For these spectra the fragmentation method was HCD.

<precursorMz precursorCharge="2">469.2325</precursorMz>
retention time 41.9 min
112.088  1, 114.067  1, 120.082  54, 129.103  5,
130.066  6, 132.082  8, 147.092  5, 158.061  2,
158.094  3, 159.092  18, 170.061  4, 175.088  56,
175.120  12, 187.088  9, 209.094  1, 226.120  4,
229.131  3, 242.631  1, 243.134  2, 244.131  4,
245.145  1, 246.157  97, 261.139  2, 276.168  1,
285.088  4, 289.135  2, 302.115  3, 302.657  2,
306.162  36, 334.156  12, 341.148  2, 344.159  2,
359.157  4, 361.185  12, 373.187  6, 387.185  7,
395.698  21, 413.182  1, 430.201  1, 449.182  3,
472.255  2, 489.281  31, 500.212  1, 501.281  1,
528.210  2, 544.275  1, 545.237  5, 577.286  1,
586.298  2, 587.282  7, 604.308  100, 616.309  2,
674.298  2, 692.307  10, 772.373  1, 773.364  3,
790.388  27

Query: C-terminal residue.
Arginine (R).

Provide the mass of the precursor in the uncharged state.
Take the m/z, subtract 1.00728, multiply what remains by 2, and you get 936.450 Da.

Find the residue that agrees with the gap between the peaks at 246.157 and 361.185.
A difference of 115.028 is observed; it matches aspartate (D), residue mass 115.027.

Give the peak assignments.
175.120,y1 +R
246.157,y2 +A
361.185,y3 +D
489.281,y4 +K
245.145,y4^2
604.308,y5 +D
302.657,y5^2
790.388,y6 +W
395.698,y6^2
334.156,b2 +FW
449.182,b3 +D
692.307,b5 +KD
158.094,y1-NH3
229.131,y2-NH3
344.159,y3-NH3
472.255,y4-NH3
586.298,y5-H2O
587.282,y5-NH3
772.373,y6-H2O
773.364,y6-NH3
387.185,y6-NH3^2
674.298,b5-H2O
306.162,a2
244.131,int(DK)
302.115,int(WD)
359.157,int(DKD)
545.237,int(WDKD)
112.088,immonium R-NH3
120.082,immonium F
159.092,immonium W

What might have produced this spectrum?
FWDKDAR (0.99)